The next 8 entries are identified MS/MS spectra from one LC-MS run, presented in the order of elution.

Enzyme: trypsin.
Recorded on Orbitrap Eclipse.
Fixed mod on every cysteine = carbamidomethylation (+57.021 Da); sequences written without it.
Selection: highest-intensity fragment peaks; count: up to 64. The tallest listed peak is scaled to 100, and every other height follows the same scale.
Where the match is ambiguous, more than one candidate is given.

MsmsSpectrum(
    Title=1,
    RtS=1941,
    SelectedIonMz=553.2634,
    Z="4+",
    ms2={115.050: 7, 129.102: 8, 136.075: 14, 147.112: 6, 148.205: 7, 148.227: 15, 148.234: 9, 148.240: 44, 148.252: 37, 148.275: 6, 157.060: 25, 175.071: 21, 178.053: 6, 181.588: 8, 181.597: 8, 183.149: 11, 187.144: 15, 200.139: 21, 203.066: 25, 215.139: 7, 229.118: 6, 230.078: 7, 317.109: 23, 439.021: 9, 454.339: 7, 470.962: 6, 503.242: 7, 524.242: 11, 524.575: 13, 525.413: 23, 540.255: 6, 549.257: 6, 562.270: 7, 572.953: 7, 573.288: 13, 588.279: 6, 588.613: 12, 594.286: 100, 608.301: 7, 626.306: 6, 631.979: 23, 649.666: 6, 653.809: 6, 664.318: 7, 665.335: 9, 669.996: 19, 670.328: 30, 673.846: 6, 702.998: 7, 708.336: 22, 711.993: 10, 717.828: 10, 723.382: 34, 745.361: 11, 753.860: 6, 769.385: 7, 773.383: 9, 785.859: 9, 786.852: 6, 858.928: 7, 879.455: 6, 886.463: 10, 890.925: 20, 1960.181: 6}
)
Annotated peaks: 147.112 y1 +K; 608.301 y6; 745.361 y7 +H; 785.859 y14^2+; 524.242 y14^3+; 890.925 y16^2+ +PL; 594.286 y16^3+; 631.979 y17^3+ +L; 669.996 y18^3+ +N; 708.336 y19^3+ +D; 203.066 b2 +SD; 317.109 b3 +N; 129.102 y1-H2O; 753.860 y14-CH4SO^2+; 858.928 y16-CH4SO^2+; 175.071 a2; 524.575 y14^3+ isotope; 670.328 y18^3+ isotope
Putative peptide: SDNLPLHENGM[Oxidation]QIHAFAGDK (fairly high)
Calculated mass: 2209.0222 Da

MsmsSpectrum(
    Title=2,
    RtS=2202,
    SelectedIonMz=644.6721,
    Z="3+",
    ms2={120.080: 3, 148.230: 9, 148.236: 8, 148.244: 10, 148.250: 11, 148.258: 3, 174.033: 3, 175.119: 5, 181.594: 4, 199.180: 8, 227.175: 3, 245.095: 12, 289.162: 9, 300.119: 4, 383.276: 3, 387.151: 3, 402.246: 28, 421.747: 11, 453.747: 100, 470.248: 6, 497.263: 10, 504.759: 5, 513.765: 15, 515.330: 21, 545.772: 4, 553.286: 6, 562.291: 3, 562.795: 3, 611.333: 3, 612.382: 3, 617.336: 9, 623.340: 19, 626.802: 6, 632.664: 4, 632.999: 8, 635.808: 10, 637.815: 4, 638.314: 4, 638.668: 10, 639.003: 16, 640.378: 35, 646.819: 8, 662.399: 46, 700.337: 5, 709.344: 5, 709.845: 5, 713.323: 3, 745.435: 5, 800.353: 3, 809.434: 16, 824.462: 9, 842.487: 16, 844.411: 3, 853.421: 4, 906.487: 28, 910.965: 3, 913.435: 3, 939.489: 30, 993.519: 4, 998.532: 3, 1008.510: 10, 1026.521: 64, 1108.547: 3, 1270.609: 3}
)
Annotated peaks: 175.119 y1 +R; 289.162 y2 +N; 402.246 y3 +I; 515.330 y4 +I; 662.399 y5 +F; 809.434 y6 +M[Oxidation]; 906.487 y7 +P; 453.747 y7^2+; 993.519 y8 +S; 497.263 y8^2+; 1108.547 y9 +D; 646.819 y11^2+ +PS; 853.421 y14^2+ +RQE; 227.175 b2 +II; 383.276 b3 +R; 640.378 b5 +QE; 824.462 b7 +PS; 939.489 b8 +D; 470.248 b8^2+; 1026.521 b9 +S; 513.765 b9^2+; 562.291 b10^2+ +P; 1270.609 b11 +M[Oxidation]; 635.808 b11^2+; 709.344 b12^2+ +F; 745.435 y6-CH4SO; 842.487 y7-CH4SO; 421.747 y7-CH4SO^2+; 545.772 y9-H2O^2+; 637.815 y11-H2O^2+; 844.411 y14-H2O^2+; 1008.510 b9-H2O; 504.759 b9-H2O^2+; 553.286 b10-H2O^2+; 626.802 b11-H2O^2+; 700.337 b12-H2O^2+; 199.180 a2; 612.382 a5; 998.532 a9; 623.340 prec-CH4SO^3+; 638.668 prec-H2O^3+; 639.003 prec-NH3^3+; 245.095 PM[Oxidation] internal; 300.119 PSD internal; 387.151 PSDS internal; 120.080 immonium F; 562.795 b10^2+ isotope; 638.314 y11-H2O^2+ isotope; 709.845 b12^2+ isotope
Putative peptide: IIRQEPSDSPM[Oxidation]FIINR (high)
Calculated mass: 1930.9935 Da
Source protein: Desmoglein-1 (DSG1, Q02413)
Organism: Homo sapiens

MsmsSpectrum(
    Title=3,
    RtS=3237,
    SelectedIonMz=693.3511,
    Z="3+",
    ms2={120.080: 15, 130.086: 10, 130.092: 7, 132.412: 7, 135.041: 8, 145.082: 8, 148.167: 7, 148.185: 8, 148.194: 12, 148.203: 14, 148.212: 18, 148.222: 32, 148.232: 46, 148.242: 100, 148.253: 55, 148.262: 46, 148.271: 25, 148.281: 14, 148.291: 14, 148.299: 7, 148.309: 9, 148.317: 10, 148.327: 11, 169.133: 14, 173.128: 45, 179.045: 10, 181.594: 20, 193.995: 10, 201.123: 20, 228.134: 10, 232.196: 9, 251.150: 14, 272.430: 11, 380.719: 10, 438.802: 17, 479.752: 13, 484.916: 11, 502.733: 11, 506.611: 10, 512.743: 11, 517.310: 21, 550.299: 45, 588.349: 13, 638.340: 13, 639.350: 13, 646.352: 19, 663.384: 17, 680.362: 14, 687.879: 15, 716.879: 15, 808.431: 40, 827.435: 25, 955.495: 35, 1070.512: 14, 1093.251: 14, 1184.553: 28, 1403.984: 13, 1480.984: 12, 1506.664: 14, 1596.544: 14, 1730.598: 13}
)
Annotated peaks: 517.310 y4; 588.349 y5 +A; 808.431 y7 +GY; 955.495 y8 +F; 251.150 b2 +IH; 550.299 b5 +AEV; 380.719 b7^2+ +PL; 479.752 b9-H2O^2+; 120.080 immonium F
Putative peptide: IHAEVPLSEM[Oxidation]FGYATQLR (fairly high)
Calculated mass: 2077.0303 Da

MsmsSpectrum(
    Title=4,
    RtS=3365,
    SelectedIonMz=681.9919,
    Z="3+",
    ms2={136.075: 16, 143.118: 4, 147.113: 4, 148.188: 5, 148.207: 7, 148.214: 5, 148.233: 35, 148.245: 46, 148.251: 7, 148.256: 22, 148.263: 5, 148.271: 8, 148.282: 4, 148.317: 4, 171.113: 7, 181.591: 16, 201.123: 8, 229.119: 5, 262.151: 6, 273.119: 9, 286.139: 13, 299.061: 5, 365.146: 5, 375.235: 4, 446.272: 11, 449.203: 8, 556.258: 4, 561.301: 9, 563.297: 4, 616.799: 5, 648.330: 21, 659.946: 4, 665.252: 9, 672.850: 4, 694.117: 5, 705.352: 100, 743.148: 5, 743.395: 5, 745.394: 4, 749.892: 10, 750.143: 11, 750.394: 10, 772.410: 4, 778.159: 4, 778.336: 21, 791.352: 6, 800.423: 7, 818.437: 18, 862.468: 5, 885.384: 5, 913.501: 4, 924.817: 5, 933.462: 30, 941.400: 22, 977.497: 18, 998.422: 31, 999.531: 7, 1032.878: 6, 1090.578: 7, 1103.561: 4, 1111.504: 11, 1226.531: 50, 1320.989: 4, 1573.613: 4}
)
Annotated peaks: 262.151 y2 +SR; 375.235 y3 +I; 446.272 y4 +A; 561.301 y5 +D; 648.330 y6 +S; 705.352 y7 +G; 818.437 y8 +I; 933.462 y9 +D; 1103.561 y11 +GL; 665.252 b5; 778.336 b6 +I; 941.400 b7 +Y; 998.422 b8 +G; 1111.504 b9 +L; 556.258 b9^2+; 1226.531 b10 +D; 800.423 y8-H2O; 143.118 GL-CO internal; 171.113 GL internal; 201.123 IS internal; 229.119 DI internal; 286.139 GLD internal; 449.203 DIYG internal; 136.075 immonium Y
Putative peptide: DDRYDIYGLDIGSDAISR (high)
Calculated mass: 2042.9545 Da

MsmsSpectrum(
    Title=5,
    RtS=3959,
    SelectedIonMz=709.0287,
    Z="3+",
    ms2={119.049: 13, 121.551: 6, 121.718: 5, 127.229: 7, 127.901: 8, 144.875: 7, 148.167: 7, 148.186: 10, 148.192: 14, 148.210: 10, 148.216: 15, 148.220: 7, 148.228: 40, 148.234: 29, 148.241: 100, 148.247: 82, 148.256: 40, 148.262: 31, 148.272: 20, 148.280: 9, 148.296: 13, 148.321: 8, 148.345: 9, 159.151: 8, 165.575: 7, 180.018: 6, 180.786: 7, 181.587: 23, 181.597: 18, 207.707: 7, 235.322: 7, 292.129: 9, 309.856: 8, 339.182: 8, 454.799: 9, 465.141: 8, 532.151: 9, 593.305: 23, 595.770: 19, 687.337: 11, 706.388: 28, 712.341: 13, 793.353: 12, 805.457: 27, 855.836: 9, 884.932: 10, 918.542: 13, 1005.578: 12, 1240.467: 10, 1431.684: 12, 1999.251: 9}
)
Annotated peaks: 593.305 y5; 706.388 y6 +L; 805.457 y7 +V; 918.542 y8 +L; 1005.578 y9 +S; 292.129 b2 +QY; 793.353 b7
Putative peptide: QYAPM[Oxidation]SVAQQSLVLFAAER (fairly high)
Calculated mass: 2124.0674 Da

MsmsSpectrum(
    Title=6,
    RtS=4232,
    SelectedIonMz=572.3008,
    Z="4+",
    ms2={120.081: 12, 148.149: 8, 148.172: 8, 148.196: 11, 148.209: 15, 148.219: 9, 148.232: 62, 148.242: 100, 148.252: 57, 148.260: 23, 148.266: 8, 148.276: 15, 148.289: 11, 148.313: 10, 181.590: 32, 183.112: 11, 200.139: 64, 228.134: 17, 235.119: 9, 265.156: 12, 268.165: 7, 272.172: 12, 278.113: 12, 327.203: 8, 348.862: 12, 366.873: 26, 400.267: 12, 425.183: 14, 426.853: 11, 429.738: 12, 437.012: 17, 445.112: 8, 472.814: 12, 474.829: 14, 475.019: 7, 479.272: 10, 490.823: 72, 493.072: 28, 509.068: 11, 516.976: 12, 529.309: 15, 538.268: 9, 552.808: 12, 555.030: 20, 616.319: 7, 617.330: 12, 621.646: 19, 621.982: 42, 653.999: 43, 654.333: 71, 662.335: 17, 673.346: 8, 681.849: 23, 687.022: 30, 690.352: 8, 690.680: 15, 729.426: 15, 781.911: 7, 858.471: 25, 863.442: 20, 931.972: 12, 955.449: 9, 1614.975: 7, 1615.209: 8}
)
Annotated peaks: 272.172 y2 +PR; 400.267 y3 +K; 529.309 y4 +E; 265.156 y4^2+; 729.426 y6 +SL; 858.471 y7 +E; 429.738 y7^2+; 479.272 y8^2+ +V; 552.808 y9^2+ +F; 617.330 y10^2+ +E; 681.849 y11^2+ +E; 781.911 y13^2+ +TV; 863.442 y14^2+ +Y; 931.972 y15^2+ +H; 621.646 y15^3+; 653.999 y16^3+ +P; 687.022 y17^3+ +V; 228.134 b2 +NL; 327.203 b3 +V; 200.139 a2; 120.081 immonium F; 621.982 y15^3+ isotope; 654.333 y16^3+ isotope
Putative peptide: NLVPHYTVEEFVESLEKPR (high)
Calculated mass: 2285.1692 Da

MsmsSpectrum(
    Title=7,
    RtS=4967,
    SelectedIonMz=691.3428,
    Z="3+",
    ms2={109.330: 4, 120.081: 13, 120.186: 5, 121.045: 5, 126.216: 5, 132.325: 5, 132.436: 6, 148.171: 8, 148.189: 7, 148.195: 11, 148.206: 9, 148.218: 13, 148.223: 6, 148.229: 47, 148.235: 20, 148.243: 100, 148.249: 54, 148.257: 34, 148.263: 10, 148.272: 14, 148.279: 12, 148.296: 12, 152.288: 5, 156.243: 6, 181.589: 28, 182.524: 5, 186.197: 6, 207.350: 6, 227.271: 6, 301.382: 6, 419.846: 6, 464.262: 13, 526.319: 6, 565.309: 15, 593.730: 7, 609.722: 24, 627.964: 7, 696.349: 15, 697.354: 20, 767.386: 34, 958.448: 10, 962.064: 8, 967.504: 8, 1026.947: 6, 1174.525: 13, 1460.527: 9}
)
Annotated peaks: 464.262 y4; 565.309 y5 +T; 696.349 y6 +M; 767.386 y7 +A; 967.504 y9 +SL; 958.448 b9; 120.081 immonium F
Putative peptide: LAQTNSEDVFSLAMTAFAR (fairly high)
Calculated mass: 2071.0044 Da

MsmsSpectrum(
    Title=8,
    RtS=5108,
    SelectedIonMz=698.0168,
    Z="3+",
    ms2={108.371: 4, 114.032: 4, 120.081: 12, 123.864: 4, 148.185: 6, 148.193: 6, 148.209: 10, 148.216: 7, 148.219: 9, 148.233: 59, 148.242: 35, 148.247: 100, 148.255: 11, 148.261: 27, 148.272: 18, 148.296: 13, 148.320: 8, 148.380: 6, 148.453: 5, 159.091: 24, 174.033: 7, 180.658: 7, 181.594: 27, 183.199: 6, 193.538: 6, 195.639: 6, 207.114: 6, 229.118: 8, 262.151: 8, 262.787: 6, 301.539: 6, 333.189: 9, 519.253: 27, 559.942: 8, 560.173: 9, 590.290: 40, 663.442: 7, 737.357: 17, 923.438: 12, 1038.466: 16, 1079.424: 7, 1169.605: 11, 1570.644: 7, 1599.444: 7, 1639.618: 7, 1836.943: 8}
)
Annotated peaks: 262.151 y2 +SR; 333.189 y3 +A; 519.253 y5 +GE; 590.290 y6 +A; 737.357 y7 +F; 923.438 y8 +W; 1038.466 y9 +D; 229.118 b2 +VE; 1169.605 b11; 120.081 immonium F; 159.091 immonium W
Putative peptide: VEILNSADVIDWFAGEASR (fairly high)
Calculated mass: 2091.0273 Da